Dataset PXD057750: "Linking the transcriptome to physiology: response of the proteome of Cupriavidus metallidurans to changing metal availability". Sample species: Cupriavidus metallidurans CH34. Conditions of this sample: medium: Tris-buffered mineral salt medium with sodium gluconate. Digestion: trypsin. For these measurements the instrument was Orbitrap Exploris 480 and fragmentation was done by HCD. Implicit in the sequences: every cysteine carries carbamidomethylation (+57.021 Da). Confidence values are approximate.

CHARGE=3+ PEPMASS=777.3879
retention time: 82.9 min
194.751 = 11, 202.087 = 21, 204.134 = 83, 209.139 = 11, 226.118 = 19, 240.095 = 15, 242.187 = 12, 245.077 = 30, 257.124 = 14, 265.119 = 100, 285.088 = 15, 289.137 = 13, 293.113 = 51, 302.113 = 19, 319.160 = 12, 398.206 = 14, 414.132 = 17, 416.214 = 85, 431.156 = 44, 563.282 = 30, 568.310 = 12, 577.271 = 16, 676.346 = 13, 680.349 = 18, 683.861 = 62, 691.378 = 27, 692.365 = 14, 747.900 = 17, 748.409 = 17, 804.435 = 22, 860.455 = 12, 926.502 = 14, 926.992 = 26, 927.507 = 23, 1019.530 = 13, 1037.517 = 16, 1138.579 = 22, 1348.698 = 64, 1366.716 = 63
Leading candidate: YEWDEIKPQVDHVKFPDGK - near certain
Mods: none; Chemical formula: C108H156N26O32; Mass error: +1.7 ppm; Bonds covered: 10 of 18; From protein: Adenosylhomocysteinase (ahcY, Q1LS20); Location: 354-372; Organism: Cupriavidus metallidurans; Residues whose order the peaks leave open: Y1-E2, W3-E5, P8-D11, H12-V13, G18-K19
Peaks accounted for:
204.134  y2+
226.118  int PQ
242.187  int IK
245.077  int DE
265.119  a2+
293.113  b2+
302.113  int WD
319.160  y3+
398.206  y4-H2O+
416.214  y4+
431.156  int EWD
563.282  y5+
577.271  int PQVDH
676.346  int PQVDHV
683.861  y12++
691.378  y6+
747.900  y13++
804.435  y14++
860.455  y15-NH3++
927.507  y8+
1019.530  y17++
1348.698  y12-H2O+
1366.716  y12+